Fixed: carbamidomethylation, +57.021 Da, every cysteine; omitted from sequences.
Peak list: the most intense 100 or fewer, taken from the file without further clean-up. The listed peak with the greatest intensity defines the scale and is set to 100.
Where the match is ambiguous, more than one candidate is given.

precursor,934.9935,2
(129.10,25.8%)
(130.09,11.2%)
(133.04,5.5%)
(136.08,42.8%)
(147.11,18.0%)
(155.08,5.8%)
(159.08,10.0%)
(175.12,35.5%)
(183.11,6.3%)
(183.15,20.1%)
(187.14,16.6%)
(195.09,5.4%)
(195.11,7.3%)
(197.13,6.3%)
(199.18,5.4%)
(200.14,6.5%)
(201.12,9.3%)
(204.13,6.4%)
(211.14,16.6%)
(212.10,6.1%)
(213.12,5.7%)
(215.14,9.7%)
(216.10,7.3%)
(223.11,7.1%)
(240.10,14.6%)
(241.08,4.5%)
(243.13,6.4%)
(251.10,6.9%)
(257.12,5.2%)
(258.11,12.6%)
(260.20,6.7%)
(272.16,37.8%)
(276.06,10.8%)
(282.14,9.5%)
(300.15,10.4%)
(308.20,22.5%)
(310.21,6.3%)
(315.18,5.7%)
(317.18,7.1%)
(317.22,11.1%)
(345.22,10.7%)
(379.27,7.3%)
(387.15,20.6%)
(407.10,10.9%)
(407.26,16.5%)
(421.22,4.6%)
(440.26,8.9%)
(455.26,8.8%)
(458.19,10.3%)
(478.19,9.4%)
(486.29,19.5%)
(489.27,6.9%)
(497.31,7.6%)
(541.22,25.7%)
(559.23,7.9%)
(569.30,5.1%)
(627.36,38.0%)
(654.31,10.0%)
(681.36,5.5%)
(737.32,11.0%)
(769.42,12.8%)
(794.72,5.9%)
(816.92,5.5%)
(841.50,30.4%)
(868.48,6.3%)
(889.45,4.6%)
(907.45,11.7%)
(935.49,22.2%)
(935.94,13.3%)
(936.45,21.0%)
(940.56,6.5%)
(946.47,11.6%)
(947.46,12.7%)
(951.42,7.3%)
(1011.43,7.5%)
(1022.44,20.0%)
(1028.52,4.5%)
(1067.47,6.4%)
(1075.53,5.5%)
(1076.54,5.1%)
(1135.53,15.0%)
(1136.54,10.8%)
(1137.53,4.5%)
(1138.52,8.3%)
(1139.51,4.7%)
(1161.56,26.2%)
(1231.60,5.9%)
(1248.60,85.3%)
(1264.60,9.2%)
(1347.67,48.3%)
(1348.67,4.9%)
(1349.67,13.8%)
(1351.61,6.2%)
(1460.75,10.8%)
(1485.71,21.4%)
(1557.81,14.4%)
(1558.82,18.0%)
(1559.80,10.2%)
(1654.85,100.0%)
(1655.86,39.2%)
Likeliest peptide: TGLINGSGTAEVSLEVGHK (fairly high, 90%)
Calculated monoisotopic mass: 1867.9640 Da
Matched intensity: 10%
Bonds covered: 7 of 18
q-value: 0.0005
Protein match: Pyruvate kinase (A0A3Q0KH21)
Protein positions: 133-151
Protein's organism: Schistosoma mansoni
Neutral mass: 1867.972 Da
Annotated peaks: y1-H2O (129.10); y1-NH3 (130.09); y1 (147.11); b2 (159.08); b3 (272.16); y4 (440.26); y5 (569.30); y7 (769.42); y8 (868.48)

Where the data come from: The sample material stems from Schistosoma mansoni. Adult worms perfused from mice at 45 days, fixed in RNAlater, microdissected; sonicated, RapiGest denaturation, reduction/alkylation, trypsin digestion; nano-LC-MS/MS DDA on Q Exactive HF, Orbitrap Fusion (CID/HCD) or Q Exactive (geLC). Sample conditions: material: male head; time: adult, 45 days after mouse infection; sex: male. Proteolysis: trypsin.